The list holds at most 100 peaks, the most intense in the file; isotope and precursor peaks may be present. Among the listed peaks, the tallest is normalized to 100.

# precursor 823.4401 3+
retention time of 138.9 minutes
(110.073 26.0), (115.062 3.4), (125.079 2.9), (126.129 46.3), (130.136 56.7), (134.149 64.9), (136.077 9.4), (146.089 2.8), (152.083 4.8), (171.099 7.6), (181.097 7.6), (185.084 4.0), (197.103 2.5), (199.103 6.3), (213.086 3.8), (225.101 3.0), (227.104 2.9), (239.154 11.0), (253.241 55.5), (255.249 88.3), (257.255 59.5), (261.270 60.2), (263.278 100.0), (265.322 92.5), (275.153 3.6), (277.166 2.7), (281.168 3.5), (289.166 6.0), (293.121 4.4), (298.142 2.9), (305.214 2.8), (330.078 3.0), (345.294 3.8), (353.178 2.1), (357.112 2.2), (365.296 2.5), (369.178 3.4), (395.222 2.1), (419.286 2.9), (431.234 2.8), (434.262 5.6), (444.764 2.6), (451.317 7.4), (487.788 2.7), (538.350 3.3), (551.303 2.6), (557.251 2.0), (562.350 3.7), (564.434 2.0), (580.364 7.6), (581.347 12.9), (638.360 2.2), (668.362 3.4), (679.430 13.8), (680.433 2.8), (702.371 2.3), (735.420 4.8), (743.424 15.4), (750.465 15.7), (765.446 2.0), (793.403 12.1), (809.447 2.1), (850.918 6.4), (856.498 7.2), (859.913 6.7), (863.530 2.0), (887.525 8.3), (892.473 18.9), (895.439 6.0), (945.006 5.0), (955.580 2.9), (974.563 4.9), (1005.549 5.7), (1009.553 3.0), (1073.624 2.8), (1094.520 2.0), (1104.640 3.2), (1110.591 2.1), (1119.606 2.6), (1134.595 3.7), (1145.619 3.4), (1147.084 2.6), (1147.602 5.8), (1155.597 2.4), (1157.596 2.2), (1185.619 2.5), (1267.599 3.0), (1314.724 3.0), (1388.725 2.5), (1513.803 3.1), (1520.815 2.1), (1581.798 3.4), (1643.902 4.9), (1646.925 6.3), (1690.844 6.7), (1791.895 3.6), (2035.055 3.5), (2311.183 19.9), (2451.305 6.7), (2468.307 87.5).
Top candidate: (tmtpro)-EFPDVLEC(cam)TVSHAVEK(tmtpro) (prob. 0.99)
PTMs: a TMTpro tag on the N-terminus, carbamidomethylation on C8 and a TMTpro tag on K16
Molecular formula: C97[13C]14H176N22[15N]4O34S
Explained intensity: 36%
Cleavages seen: 12 of 15
Observed mass: 2467.298 Da
Explained peaks: 110.073 (immonium H); 126.129 (tag reporter); 130.136 (tag reporter); 134.149 (tag reporter); 305.214 (intact tag); 434.262 (b(1)); 451.317 (y(1)); 487.788 (y(6)++); 562.350 (y(2)-H2O); 580.364 (y(2)); 679.430 (y(3)); 680.433 (y(3) 13C); 750.465 (y(4)); 793.403 (b(4)); 850.918 (b(12)-H2O++); 859.913 (b(12)++); 887.525 (y(5)); 892.473 (b(5)); 895.439 (b(13)++); 974.563 (y(6)); 1005.549 (b(6)); 1073.624 (y(7)); 1134.595 (b(7)); 1581.798 (b(11)); 2035.055 (y(15)); 2468.307 (precursor)

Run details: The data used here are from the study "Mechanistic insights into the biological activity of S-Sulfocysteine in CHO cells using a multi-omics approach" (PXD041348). The biological source of the sample is Cricetulus griseus. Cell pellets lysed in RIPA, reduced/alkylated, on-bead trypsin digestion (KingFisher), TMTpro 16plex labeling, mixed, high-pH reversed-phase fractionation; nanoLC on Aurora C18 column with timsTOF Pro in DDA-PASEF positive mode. Sample conditions: run type: fraction series; strain: CHO-K1 GS; material: cells; extract: tryptic peptides, high pH reversed-phase fraction; fraction: fraction 2. The sample was digested using trypsin. These spectra were measured on timsTOF Pro.